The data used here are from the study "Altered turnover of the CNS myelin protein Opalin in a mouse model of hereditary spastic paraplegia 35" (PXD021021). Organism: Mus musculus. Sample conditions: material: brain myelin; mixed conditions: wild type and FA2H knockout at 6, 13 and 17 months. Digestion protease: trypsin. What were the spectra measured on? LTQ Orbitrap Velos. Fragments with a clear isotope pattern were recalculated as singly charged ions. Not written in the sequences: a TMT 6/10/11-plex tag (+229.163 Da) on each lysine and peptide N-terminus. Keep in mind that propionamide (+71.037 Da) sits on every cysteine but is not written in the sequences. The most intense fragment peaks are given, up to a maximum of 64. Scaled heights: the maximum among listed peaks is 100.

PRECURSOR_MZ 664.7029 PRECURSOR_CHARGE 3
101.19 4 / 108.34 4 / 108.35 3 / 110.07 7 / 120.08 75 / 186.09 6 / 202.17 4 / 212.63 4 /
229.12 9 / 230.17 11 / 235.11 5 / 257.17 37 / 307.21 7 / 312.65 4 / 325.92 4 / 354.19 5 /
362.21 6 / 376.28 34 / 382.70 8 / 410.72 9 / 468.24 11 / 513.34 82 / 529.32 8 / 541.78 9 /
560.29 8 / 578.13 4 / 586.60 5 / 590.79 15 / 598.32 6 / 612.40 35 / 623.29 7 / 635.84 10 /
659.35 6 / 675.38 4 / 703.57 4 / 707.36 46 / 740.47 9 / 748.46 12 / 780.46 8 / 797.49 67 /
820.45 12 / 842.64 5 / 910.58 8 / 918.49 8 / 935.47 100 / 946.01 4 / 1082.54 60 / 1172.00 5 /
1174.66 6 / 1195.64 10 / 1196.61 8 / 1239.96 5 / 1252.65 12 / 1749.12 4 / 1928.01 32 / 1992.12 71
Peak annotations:
* 110.07 = imm H
* 120.08 = imm F
* 186.09 = int. GQ
* 229.12 = int. ID
* 230.17 = whole tag
* 257.17 = y2++
* 376.28 = y1
* 513.34 = y2
* 529.32 = y7++
* 560.29 = b4
* 612.40 = y3
* 707.36 = b5
* 740.47 = y4
* 780.46 = y5-NH3
* 797.49 = y5
* 820.45 = b6
* 910.58 = y6
* 935.47 = b7
* 1082.54 = b8
* 1195.64 = b9
* 1252.65 = b10
* 1992.12 = p
Sequences that fit:
1. SGEGFIDFIGQVHK | very strong
Modified residues: only the fixed ones
Formula: C86[13C]8H144N20[15N]2O25
Calculated mass: 1991.0882 Da
Error: -0.7 ppm
Neutral mass: 1991.087 Da